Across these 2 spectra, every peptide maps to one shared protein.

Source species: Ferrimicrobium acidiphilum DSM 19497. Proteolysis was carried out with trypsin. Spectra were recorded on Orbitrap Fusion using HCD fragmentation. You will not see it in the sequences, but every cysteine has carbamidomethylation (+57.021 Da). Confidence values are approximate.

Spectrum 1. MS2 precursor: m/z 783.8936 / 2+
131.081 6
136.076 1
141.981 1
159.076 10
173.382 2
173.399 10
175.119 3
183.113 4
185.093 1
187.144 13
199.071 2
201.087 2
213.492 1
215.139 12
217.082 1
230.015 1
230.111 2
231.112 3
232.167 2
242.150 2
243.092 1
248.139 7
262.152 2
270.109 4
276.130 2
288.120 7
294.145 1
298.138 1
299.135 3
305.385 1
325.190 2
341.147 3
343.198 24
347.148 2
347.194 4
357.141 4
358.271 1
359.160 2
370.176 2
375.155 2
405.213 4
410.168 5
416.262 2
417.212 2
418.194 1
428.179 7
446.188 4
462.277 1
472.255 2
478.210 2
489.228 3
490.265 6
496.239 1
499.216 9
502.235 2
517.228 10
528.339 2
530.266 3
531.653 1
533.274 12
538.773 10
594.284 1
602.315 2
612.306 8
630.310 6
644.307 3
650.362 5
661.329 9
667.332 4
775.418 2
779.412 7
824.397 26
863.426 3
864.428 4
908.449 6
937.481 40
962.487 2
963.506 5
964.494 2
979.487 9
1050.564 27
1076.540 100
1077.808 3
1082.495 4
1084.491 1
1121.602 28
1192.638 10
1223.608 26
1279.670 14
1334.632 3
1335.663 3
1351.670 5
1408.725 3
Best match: SAESAAIIYQWAEK - very high, 99%
Fragment assignments: 131.08 -> a2, 136.08 -> imm(Y), 159.08 -> b2, 199.07 -> internal ES-H2O, 201.09 -> internal AE, 217.08 -> internal ES, 270.11 -> b3-H2O, 288.12 -> b3, 347.19 -> y3, 357.14 -> b4-H2O, 359.16 -> internal AESA, 375.16 -> b4, 405.21 -> internal IYQ, 418.19 -> a5, 428.18 -> b5-H2O, 446.19 -> b5, 478.21 -> internal YQW, 499.22 -> b6-H2O, 517.23 -> b6, 533.27 -> y4, 602.32 -> a7, 612.31 -> b7-H2O, 630.31 -> b7, 644.31 -> y5-NH3, 661.33 -> y5, 824.40 -> y6, 937.48 -> y7, 1050.56 -> y8, 1121.60 -> y9, 1192.64 -> y10, 1279.67 -> y11, 1408.73 -> y12
Probable second peptide in the scan: TLQFPAEESFAAVR/2 at m/z 783.40, with 175.12 -> y1, 215.14 -> b2, 343.20 -> b3, 416.26 -> y4, 490.27 -> b4, 650.36 -> y6, 779.41 -> y7, 908.45 -> y8, 979.49 -> y9, 1076.54 -> y10, 1223.61 -> y11, 1351.67 -> y12

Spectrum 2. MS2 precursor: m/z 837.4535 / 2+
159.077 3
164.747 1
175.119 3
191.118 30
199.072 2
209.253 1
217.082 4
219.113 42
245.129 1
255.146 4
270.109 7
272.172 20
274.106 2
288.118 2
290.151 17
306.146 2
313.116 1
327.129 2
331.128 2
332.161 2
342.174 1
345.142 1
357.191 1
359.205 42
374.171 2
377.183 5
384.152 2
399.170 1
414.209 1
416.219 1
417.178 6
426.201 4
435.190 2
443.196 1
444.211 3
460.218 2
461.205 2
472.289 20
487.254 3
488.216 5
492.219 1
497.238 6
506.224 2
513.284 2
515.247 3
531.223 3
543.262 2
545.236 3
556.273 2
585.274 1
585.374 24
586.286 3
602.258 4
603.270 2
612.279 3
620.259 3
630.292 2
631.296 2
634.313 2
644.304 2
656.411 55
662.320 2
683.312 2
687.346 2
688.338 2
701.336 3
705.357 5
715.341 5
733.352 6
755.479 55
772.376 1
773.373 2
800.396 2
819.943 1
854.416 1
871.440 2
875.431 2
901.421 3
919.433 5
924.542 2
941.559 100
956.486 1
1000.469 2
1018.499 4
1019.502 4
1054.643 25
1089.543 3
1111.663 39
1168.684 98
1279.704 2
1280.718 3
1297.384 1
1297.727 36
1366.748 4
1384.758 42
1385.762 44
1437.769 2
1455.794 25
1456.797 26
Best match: AFASEGGLWVALLSPR - very high, 99%
Fragment assignments: 159.08 -> internal AS, 175.12 -> y1, 191.12 -> a2, 199.07 -> internal SE-H2O, 217.08 -> internal SE, 219.11 -> b2, 255.15 -> y2-NH3, 270.11 -> internal ASE-H2O, 272.17 -> y2, 274.11 -> internal SEG, 288.12 -> internal ASE, 290.15 -> b3, 306.15 -> internal FAS, 331.13 -> internal SEGG, 342.17 -> y3-NH3, 345.14 -> internal ASEG, 357.19 -> internal GLW, 359.21 -> y3, 377.18 -> b4, 435.19 -> internal FASE, 472.29 -> y4, 488.22 -> b5-H2O, 506.22 -> b5, 545.24 -> b6-H2O, 585.37 -> y5, 602.26 -> b7-H2O, 656.41 -> y6, 705.36 -> a8, 715.34 -> b8-H2O, 733.35 -> b8, 755.48 -> y7, 901.42 -> b9-H2O, 919.43 -> b9, 941.56 -> y8, 1018.50 -> b10, 1019.50 -> b10 iso1, 1054.64 -> y9, 1089.54 -> b11, 1111.66 -> y10, 1168.68 -> y11, 1297.73 -> y12, 1366.75 -> y13-H2O, 1384.76 -> y13, 1385.76 -> y13 iso1, 1455.79 -> y14, 1456.80 -> y14 iso1

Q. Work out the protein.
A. Phosphoserine aminotransferase (serC, A0A0D8FYL1).

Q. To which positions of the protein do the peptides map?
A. AFASEGGLWVALLSPR (198-213), SAESAAIIYQWAEK (278-291).

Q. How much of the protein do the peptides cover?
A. 30 of the 373 residues, or 8%.